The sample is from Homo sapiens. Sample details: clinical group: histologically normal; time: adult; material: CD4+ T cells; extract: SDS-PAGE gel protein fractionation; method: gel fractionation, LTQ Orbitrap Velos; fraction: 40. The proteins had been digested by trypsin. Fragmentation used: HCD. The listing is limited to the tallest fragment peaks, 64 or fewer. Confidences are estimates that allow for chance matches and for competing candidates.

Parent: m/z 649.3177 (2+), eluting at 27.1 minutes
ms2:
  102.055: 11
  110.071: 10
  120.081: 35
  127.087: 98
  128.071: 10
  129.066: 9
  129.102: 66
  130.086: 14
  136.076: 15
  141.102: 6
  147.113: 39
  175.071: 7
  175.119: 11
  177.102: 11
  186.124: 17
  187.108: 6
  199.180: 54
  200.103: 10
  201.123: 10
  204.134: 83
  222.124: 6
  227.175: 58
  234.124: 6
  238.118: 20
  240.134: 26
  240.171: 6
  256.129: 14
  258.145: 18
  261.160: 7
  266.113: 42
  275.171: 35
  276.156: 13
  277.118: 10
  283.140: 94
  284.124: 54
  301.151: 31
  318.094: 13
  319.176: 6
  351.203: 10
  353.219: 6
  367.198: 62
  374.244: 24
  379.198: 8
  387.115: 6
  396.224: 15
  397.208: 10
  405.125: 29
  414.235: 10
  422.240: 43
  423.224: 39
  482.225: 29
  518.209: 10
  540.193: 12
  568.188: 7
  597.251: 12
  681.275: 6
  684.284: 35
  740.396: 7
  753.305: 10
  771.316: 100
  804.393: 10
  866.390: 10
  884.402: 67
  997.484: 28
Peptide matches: {"(+43.01)-EKILSSDDYGK": 0.99}
Modifications: carbamylation on the N-terminus | Formula: C55H88N14O22 | Precursor mass error: +0.8 ppm | Share of listed intensity explained: 62% | Bond coverage: 9 of 10 | Protein match: Spectrin beta chain, non-erythrocytic 1 (SPTBN1, Q01082) | Organism: Homo sapiens | Precursor neutral mass: 1296.621 Da | Order not shown by the fragments: E1-K2
Identified fragments: E immonium 102.055, y1-H2O 129.102, y1-NH3 130.086, Y immonium 136.076, y1 147.113, internal SS 175.071, y2-H2O 186.124, y2-NH3 187.108, internal IL-CO 199.180, internal LS 201.123, y2 204.134, internal IL 227.175, b2-H2O 283.140, b2-NH3 284.124, b2 301.151, internal SDD 318.094, y3 367.198, b3-H2O 396.224, b3-NH3 397.208, internal SSDD 405.125, b3 414.235, y4 482.225, y5 597.251, y6 684.284, y7-H2O 753.305, y7 771.316, y8-H2O 866.390, y8 884.402, y9 997.484